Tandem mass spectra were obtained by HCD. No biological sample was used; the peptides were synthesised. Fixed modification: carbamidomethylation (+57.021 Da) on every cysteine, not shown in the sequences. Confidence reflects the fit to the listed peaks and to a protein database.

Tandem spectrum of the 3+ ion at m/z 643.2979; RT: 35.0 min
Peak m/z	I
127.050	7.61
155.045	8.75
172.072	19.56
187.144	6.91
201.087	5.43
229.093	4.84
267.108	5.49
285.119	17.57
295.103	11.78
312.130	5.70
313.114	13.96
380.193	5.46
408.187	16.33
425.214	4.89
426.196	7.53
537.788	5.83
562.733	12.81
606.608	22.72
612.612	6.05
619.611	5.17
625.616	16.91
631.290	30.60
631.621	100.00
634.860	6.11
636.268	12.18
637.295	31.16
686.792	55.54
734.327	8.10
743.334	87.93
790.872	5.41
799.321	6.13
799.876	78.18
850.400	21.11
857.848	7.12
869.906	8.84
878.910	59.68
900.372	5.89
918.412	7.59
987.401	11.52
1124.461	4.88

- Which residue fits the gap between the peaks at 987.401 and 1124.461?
  The match is histidine (H): gap 137.060, residue mass 137.059.

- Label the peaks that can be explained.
  y6 = 799.32, y7 = 900.37, y8 = 987.40, y9 = 1124.46, y9^2 = 562.73, y10^2 = 636.27, y11^2 = 686.79, y12^2 = 743.33, y13^2 = 799.88, y14^2 = 850.40, y15^2 = 878.91, b2 = 172.07, b3 = 229.09, y12-H2O^2 = 734.33, y13-H2O^2 = 790.87, y15-H2O^2 = 869.91, b2-NH3 = 155.05, b4-H2O = 312.13, b4-NH3 = 313.11, b5-H2O = 425.21, b5-NH3 = 426.20, parent-H2O^3 = 637.30

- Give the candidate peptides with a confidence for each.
  #1 GNGTLITFHSTFQCCGK, 99%

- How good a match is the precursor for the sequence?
  The theoretical m/z is 643.2978, which gives an error of +0.1 ppm.

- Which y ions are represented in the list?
  y6, y7, y8, y9, y10, y11, y12, y13, y14 and y15.

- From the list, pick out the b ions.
  b2 and b3.